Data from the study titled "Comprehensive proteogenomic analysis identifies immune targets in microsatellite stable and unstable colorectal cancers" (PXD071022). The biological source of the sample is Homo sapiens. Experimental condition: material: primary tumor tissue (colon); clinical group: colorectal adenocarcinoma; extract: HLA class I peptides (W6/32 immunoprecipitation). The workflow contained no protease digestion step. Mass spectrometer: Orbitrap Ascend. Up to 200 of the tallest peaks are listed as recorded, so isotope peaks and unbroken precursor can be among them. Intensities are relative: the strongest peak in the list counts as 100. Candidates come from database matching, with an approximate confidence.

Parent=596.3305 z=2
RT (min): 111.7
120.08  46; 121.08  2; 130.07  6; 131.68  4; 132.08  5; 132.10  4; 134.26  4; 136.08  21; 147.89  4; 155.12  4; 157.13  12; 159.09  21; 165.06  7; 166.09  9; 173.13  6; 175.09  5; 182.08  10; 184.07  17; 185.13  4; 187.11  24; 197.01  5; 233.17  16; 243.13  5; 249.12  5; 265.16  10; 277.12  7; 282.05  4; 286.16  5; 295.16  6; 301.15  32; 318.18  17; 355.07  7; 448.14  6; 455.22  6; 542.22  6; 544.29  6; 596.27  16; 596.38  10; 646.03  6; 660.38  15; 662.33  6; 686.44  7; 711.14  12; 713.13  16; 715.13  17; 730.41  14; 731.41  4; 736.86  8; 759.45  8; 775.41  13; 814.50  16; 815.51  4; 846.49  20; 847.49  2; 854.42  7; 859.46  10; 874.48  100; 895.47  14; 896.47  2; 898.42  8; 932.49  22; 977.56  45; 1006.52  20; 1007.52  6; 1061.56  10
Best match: DVYQRIVWL 99%
Molecular formula: C57H86N14O14
Calculated monoisotopic mass: 1190.6448 Da
Share of listed intensity explained: 37%
Bond coverage: 7 of 8
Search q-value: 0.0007
Species: Homo sapiens
Measured neutral mass: 1190.646 Da
Stretches of unproven order: D1-V2
Assignments: y(1) 132.10, immonium Y 136.08, immonium W 159.09, a(2) 187.11, y(2) 318.18, b(5) 662.33, y(5) 686.44, b(6) 775.41, y(6) 814.50, a(7) 846.49, a(7) iso1 847.49, b(7) 874.48, y(7) 977.56